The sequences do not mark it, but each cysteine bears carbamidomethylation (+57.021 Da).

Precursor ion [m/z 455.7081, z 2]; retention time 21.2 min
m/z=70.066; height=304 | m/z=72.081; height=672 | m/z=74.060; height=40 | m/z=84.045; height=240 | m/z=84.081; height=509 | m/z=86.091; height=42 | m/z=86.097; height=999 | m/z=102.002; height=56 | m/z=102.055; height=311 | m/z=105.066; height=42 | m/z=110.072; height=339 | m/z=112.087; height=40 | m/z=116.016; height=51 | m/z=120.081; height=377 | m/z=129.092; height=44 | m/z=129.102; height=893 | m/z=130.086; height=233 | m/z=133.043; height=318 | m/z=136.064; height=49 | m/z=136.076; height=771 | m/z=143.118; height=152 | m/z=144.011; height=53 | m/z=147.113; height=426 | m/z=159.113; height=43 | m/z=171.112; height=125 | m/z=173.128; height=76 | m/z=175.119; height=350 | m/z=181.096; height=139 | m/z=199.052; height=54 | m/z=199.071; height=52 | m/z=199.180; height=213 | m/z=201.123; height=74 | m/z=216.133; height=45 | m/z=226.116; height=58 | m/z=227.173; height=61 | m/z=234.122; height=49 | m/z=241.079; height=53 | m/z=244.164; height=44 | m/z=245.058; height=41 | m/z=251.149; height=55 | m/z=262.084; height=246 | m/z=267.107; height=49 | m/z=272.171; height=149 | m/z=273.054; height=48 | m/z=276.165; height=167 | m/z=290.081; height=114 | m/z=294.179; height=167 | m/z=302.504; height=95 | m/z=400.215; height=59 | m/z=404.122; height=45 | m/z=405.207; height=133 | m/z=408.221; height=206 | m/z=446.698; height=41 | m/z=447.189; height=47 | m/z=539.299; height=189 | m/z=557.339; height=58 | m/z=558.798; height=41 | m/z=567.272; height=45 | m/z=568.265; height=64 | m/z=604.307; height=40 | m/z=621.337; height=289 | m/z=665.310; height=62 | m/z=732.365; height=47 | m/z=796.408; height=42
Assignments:
y1 +K	147.11
y2 +F	294.18
y3 +N	408.22
y5 +NV	621.34
b2 +CE	290.08
b3 +N	404.12
y1-H2O	129.10
y1-NH3	130.09
y5-NH3	604.31
y6-H2O	732.37
a1	133.04
a2	262.08
precursor-H2O++	446.70
precursor-NH3++	447.19
imm(V)	72.08
imm(E-H2O)	84.05
imm(K-NH3)	84.08
imm(E)	102.06
imm(F)	120.08
Proposed peptide: CENVNFK
Conf.: confident, 99%
Chemical formula: C38H59N11O13S
Theoretical neutral mass: 909.4015 Da
Precursor mass error: +0.2 ppm
Explained intensity: 48%
Backbone bonds with an ion: 5 of 6
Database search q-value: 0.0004
Protein: Uncharacterized protein (103315534, A0A7M7QJW6)
Residues: 419-425

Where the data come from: The sample comes from Nasonia vitripennis. Proteolytic enzyme: trypsin. Spectra were acquired on Q Exactive HF.